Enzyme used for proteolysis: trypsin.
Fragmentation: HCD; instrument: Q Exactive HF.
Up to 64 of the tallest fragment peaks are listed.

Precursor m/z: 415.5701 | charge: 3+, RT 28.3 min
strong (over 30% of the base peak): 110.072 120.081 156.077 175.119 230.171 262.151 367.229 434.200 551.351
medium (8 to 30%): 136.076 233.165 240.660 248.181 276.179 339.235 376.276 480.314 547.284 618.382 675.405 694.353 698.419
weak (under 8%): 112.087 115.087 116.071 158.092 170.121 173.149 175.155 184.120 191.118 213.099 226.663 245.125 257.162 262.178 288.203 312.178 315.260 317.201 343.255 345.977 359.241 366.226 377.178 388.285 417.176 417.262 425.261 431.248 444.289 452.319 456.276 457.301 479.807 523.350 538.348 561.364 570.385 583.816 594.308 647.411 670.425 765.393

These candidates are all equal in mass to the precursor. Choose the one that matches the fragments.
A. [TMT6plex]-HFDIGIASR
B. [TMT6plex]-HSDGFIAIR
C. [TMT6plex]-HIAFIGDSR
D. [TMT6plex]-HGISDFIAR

Select C ([TMT6plex]-HIAFIGDSR).

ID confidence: 0.99
Annotation: 110.072 (Imm-H), 112.087 (Imm-R-NH3), 120.081 (Imm-F), 158.092 (y1-NH3), 175.119 (y1), 184.120 (b1++), 230.171 (intact tag), 240.660 (b2++), 245.125 (y2-NH3), 262.151 (y2), 276.179 (b3++), 339.235 (a1), 367.229 (b1), 377.178 (y3), 417.176 (y4-NH3), 434.200 (y4), 452.319 (a2), 480.314 (b2), 547.284 (y5), 551.351 (b3), 670.425 (a4), 694.353 (y6), 698.419 (b4), 765.393 (y7)